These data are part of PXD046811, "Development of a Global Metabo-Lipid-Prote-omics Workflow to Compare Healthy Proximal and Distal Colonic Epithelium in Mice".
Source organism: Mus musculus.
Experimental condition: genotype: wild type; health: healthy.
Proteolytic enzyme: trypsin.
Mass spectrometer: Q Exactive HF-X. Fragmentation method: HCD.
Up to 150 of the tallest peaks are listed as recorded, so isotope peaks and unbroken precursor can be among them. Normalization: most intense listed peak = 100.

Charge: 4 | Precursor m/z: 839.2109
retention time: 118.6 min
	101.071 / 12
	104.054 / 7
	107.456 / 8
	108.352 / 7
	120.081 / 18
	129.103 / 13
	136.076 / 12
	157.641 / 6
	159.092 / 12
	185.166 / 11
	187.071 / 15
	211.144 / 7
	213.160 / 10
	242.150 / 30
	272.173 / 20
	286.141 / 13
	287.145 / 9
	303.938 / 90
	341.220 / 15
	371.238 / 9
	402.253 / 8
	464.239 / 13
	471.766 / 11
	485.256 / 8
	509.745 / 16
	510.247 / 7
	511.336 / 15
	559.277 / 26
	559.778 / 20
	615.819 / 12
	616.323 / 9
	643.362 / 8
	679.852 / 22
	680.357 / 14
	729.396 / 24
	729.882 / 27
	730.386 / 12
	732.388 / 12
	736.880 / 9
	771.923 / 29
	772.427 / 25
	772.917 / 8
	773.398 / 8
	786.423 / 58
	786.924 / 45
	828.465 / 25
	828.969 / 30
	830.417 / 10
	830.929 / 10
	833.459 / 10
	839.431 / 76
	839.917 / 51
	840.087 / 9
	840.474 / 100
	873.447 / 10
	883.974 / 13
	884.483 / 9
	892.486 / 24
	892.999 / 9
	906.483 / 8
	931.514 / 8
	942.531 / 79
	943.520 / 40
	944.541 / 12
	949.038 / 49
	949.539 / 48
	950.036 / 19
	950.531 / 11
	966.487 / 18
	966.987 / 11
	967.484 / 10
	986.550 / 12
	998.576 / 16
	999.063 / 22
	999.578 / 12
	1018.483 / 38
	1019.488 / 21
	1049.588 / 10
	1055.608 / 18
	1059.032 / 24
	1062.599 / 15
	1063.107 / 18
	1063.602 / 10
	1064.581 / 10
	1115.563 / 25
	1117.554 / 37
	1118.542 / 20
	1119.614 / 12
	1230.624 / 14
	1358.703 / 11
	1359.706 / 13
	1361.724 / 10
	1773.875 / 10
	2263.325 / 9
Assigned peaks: 272.17 y2+, 371.24 y3+, 732.39 y6+, 942.53 y8+, 471.77 y8++, 1055.61 y9+, 771.92 y14++, 828.47 y15++, 892.49 y16++, 949.04 y17++, 998.58 y18++, 1062.60 y19++, 511.34 b5+, 729.40 b7+, 1018.48 b9+, 509.75 b9++, 1117.55 b10+, 559.28 b10++, 1230.62 b11+, 615.82 b11++, 1358.70 b12+, 679.85 b12++, 906.48 b16++, 883.97 y16-NH3++, 185.17 VL-CO internal, 211.14 IP internal, 213.16 VL internal, 242.15 LQ internal, 341.22 VLQ internal, 101.07 Q immonium, 104.05 M immonium, 510.25 b9++ iso1, 559.78 b10++ iso1, 616.32 b11++ iso1, 680.36 b12++ iso1, 772.43 y14++ iso1, 828.97 y15++ iso1, 884.48 y16-NH3++ iso1, 949.54 y17++ iso1, 950.04 y17++ iso2, 950.53 y17++ iso3, 1019.49 b9+ iso1, 1063.11 y19++ iso1, 1063.60 y19++ iso2, 1359.71 b12+ iso1
Suggested sequence: RALAVMSC(cam)EVLQVLQLSDTAIIPISHHVPR (0.99)
Explained intensity: 48%; Bonds covered: 15 of 29; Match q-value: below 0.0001; Order not shown by the fragments: R1-V5, M6-S7, C8-E9, S17-I21, P23-I24, S25-H27, P29-R30